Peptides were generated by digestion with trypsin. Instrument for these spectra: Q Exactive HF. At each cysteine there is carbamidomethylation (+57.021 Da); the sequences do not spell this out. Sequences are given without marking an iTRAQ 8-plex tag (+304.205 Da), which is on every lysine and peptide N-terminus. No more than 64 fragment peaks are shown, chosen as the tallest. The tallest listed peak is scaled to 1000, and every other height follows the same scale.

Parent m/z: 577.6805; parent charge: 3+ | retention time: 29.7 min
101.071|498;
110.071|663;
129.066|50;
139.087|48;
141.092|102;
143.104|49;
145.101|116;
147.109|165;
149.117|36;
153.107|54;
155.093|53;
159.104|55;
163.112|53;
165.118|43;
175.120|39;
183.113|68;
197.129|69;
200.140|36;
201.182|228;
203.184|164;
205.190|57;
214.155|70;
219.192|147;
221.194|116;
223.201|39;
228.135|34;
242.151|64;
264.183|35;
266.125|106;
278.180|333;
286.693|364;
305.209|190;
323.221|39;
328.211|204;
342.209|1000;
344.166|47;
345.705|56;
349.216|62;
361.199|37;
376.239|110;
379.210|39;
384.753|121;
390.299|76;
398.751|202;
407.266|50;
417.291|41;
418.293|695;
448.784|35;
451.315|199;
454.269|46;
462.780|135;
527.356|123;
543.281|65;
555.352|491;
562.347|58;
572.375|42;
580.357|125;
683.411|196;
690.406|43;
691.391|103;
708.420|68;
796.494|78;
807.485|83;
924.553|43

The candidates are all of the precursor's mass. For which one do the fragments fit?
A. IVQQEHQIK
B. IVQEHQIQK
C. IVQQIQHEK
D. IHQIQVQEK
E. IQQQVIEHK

Best fit: D
Matched ions (b and y): 2 for A, 2 for B, 3 for C, 13 for D and 2 for E.

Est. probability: 99%
Peak assignments:
101.071 → imm Q
110.071 → imm H
200.140 → int(QV-CO)
214.155 → int(QI-CO)
228.135 → int(QV)
242.151 → int(QI)
266.125 → int(HQ)
278.180 → b2²⁺
305.209 → whole tag
342.209 → b3²⁺
345.705 → y3-H2O²⁺
390.299 → a1
398.751 → b4²⁺
418.293 → b1
451.315 → y1
454.269 → b5-NH3²⁺
462.780 → b5²⁺
527.356 → a2
555.352 → b2
562.347 → y2-H2O
580.357 → y2
683.411 → b3
690.406 → y3-H2O
691.391 → y3-NH3
708.420 → y3
796.494 → b4
807.485 → y4
924.553 → b5